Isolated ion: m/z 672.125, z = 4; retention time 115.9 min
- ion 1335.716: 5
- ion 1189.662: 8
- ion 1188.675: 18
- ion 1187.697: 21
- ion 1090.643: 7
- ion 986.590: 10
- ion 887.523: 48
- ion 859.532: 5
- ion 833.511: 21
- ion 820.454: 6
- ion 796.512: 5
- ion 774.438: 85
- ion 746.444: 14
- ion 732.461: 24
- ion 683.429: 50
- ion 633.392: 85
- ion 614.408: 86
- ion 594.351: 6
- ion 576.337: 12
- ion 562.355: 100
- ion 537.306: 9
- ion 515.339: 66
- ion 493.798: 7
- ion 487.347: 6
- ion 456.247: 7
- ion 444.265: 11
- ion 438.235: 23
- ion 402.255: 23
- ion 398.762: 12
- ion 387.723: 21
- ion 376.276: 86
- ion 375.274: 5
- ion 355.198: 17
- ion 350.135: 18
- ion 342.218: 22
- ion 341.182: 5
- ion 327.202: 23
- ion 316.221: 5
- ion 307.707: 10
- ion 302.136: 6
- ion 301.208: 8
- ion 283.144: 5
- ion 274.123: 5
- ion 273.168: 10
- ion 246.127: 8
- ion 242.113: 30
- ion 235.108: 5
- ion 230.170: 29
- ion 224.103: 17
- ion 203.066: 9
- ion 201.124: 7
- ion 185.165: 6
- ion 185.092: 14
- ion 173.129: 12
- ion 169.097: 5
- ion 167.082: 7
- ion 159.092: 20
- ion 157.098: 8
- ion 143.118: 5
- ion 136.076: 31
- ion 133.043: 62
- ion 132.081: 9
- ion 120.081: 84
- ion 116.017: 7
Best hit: [+229.1629]-ATLVC[+57.0215]LVSDFYPSGLTVAWK[+229.1629]
Assignment confidence: 99%
Modified residues: a TMT 6/10/11-plex tag on the N-terminus, carbamidomethylation on C5 and a TMT 6/10/11-plex tag on K20
Elemental formula: C120[13C]8H199N25[15N]2O33S
Calculated monoisotopic mass: 2684.4653 Da
Intensity explained: 80%
Bonds covered: 15 of 19
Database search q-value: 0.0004
Residues the ladder does not order: S8-F10, S13-L15
Annotation:
F immonium 120.081
C(cam) immonium 133.043
Y immonium 136.076
PS-CO internal 157.098
W immonium 159.092
PS-H2O internal 167.082
TV-CO internal 173.129
PS internal 185.092
TV internal 201.124
SD internal 203.066
PSG-H2O internal 224.103
intact tag 230.170
PSG internal 242.113
C[+57.0215]L-CO internal 246.127
y2-NH3++ 273.168
C[+57.0215]L internal 274.123
b1 301.208
VSD internal 302.136
SDF internal 350.135
PSGL internal 355.198
y1 376.276
b2 402.255
PSGLT internal 456.247
a3 487.347
y7-NH3++ 493.798
b3 515.339
y2 562.355
y9++ 594.351
b4 614.408
y3 633.392
y4 732.461
a5 746.444
b5 774.438
y5 833.511
a6 859.532
b6 887.523
b7 986.590
y8 1090.643
y9 1187.697
b10 1335.716

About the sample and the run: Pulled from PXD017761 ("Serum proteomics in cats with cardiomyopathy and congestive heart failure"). The specimen is from Felis catus. Recorded for this sample: material: serum. Proteins were digested with trypsin. Spectrometer: Q Exactive.